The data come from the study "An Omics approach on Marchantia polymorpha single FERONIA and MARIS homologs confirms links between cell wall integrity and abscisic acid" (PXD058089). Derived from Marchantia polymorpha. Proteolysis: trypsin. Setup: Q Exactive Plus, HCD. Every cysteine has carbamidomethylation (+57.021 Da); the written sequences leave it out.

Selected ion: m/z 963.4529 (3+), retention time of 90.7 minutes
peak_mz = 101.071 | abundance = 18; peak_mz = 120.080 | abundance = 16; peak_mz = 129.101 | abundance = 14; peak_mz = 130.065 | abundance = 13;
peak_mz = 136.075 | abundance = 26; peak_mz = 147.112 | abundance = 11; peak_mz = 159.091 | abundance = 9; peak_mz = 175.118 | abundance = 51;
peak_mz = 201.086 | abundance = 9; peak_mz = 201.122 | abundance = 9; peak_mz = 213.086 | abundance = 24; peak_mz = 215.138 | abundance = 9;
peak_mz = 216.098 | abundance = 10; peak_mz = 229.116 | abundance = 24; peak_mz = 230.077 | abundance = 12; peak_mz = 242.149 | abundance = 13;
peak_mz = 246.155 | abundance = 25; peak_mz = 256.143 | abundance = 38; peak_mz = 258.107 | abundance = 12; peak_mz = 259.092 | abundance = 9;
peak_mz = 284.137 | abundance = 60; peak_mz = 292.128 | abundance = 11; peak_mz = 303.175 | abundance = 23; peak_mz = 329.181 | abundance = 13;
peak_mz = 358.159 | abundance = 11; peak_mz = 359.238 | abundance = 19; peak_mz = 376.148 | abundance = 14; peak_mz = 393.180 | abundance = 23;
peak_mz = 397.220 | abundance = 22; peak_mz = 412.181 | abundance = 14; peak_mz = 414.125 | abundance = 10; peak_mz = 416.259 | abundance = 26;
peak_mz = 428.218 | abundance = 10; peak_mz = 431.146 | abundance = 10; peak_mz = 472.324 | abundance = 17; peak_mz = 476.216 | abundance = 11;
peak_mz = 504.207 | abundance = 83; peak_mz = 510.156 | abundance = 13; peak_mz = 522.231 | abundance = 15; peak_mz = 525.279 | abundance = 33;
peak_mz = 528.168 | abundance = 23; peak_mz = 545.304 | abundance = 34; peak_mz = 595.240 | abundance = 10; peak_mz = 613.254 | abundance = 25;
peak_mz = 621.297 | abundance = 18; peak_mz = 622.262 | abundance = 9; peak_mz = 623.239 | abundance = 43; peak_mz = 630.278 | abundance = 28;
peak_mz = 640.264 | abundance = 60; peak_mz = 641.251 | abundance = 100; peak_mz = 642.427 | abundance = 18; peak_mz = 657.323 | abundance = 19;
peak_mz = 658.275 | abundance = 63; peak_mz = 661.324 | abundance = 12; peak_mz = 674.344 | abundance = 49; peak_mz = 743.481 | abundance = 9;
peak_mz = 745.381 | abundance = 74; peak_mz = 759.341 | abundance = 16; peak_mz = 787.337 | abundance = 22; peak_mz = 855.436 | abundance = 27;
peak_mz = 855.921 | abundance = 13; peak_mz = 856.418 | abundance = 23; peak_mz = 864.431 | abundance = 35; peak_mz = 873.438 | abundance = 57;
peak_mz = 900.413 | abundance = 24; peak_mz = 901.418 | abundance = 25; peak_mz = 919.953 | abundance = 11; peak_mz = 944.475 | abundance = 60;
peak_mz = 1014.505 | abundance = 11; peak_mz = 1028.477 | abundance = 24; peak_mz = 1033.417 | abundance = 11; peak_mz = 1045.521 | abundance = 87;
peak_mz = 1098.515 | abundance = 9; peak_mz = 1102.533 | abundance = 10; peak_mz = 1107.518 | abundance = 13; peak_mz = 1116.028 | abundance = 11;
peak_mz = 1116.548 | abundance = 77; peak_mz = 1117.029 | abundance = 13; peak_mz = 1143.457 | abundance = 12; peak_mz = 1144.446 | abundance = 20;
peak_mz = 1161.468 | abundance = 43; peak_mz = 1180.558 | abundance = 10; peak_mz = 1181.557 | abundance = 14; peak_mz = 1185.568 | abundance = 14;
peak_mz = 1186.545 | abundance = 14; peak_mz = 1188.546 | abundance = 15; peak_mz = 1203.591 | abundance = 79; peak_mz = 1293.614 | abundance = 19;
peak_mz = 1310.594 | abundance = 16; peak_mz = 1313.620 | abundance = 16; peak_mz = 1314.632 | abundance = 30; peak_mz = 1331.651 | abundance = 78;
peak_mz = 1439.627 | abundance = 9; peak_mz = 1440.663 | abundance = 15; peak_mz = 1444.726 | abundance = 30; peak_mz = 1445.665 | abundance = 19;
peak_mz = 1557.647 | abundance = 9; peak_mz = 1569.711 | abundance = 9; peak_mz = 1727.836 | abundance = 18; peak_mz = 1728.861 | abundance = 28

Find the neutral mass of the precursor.
2887.337 Da, from (m/z − 1.00728) × 3.

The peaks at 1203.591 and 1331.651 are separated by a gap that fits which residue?
Delta = 128.060; match: glutamine (Q) (residue mass 128.059).

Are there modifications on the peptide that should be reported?
No modifications to list.

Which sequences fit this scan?
1) GGDNSGGIPDYQPWIQSATAQAEELQR (confidence 99%)

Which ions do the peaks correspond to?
{"101.071": "Imm-Q", "136.075": "Imm-Y", "159.091": "Imm-W", "175.118": "y1", "201.086": "int(AE)", "213.086": "int(PD)", "216.098": "int(QS)", "230.077": "b3", "242.149": "int(IQ)", "256.143": "int(PW-28)", "259.092": "int(EE)", "284.137": "int(PW)", "292.128": "int(YQ)", "303.175": "y2", "329.181": "int(IQS)", "376.148": "int(PDY)", "397.220": "int(PWI)", "414.125": "b5-17", "416.259": "y3", "428.218": "y7-18^2+", "431.146": "b5", "504.207": "int(PDYQ)", "525.279": "int(QPWI)", "528.168": "b7-17", "545.304": "y4", "630.278": "a8", "640.264": "b8-18", "641.251": "b8-17", "657.323": "y5-17", "658.275": "b8", "674.344": "y5", "745.381": "y6", "787.337": "int(PDYQPW)", "855.436": "y7-18", "855.921": "y15-17^2+", "856.418": "y7-17", "864.431": "y15^2+", "873.438": "y7", "919.953": "y16-17^2+", "944.475": "y8", "1033.417": "b11", "1045.521": "y9", "1107.518": "y19-17^2+", "1116.028": "y19^2+", "1116.548": "y10", "1143.457": "b12-18", "1144.446": "b12-17", "1161.468": "b12", "1185.568": "y11-18", "1186.545": "y11-17", "1203.591": "y11", "1313.620": "y12-18", "1314.632": "y12-17", "1331.651": "y12", "1444.726": "y13", "1727.836": "y15"}

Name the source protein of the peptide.
Uncharacterized protein (AXG93_4182s1210, A0A176VFF3), residues 2 to 28; the same sequence is also encoded elsewhere (other genes: 1).

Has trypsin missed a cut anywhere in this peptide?
No site was missed.

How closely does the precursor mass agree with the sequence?
We calculate m/z 963.4530, so the error is -0.1 ppm.